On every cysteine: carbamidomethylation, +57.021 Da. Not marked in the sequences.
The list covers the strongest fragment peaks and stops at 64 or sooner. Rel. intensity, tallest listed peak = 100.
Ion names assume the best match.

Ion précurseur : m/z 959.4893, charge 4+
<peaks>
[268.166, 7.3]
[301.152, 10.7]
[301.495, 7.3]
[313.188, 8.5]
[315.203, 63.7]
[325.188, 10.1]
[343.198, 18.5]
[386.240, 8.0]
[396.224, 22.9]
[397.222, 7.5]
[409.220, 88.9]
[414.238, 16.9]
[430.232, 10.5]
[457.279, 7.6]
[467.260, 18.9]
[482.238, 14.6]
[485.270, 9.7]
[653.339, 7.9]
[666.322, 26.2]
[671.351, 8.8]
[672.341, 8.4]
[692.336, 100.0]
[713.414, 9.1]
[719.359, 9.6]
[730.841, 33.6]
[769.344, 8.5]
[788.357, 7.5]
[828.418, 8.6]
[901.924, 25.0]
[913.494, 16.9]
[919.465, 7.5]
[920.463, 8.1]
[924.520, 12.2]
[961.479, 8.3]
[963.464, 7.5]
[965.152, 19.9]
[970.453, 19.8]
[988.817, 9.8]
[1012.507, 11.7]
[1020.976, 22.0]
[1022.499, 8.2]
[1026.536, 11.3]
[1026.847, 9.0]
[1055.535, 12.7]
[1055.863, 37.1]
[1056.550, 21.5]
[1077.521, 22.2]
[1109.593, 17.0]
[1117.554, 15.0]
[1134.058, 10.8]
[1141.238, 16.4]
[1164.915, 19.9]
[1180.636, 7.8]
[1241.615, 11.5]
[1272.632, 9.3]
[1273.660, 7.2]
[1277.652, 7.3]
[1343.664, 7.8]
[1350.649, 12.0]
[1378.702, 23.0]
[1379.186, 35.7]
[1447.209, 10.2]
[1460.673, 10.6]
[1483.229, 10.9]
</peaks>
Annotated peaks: 409.220 y3 +SFR, 692.336 y6 +PAD, 963.464 y8 +RD, 482.238 y8++, 666.322 y12++, 1460.673 y13 +E, 730.841 y13++, 788.357 y14++ +D, 901.924 y16++ +NL, 970.453 y17++ +H, 1020.976 y18++ +T, 1077.521 y19++ +L, 1134.058 y20++ +L, 1378.702 y25++, 919.465 y25+++, 1447.209 y26++ +H, 965.152 y26+++, 988.817 y27+++ +A, 1026.536 y28+++ +L, 1055.535 y29+++ +S, 1117.554 y30+++ +W, 1141.238 y31+++ +A, 1164.915 y32+++ +A, 343.198 b4, 414.238 b5 +A, 485.270 b6 +A, 671.351 b7 +W, 325.188 b4-H2O, 396.224 b5-H2O, 467.260 b6-H2O, 653.339 b7-H2O, 719.359 b15-H2O++, 315.203 a4, 386.240 a5, 457.279 a6, 313.188 internal-AGIA, 1055.863 y29+++ isotope
Sequence: TAGIAAWSLAHGFATLLLTHNLDEPVGDRDPADSFR, probability 99%
Modified residues: none
Molecular formula: C171H260N48O53
Theoretical neutral mass: 3833.9125 Da
Mass error: +4.1 ppm
Share of listed intensity explained: 72%
Bond coverage: 19 of 35
Measured neutral mass: 3833.928 Da

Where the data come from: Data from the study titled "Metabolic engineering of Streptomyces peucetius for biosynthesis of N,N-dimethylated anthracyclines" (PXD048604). In terms of species, the sample is from Streptomyces peucetius subsp. caesius. The industrial Streptomyces peucetius strain G001 was engineered with aclarubicin and rhodomycin pathway genes and a dnrS deletion to produce N,N-dimethylated anthracyclines. Label-free quantitative proteomics of the engineered strain MAG304, grown in E1 medium and harvested after 2, 3 or 4 days, was used to check whether the P450 DoxA is abundant enough. Protein cleavage by trypsin. Note that the data were acquired on Q Exactive HF with HCD fragmentation.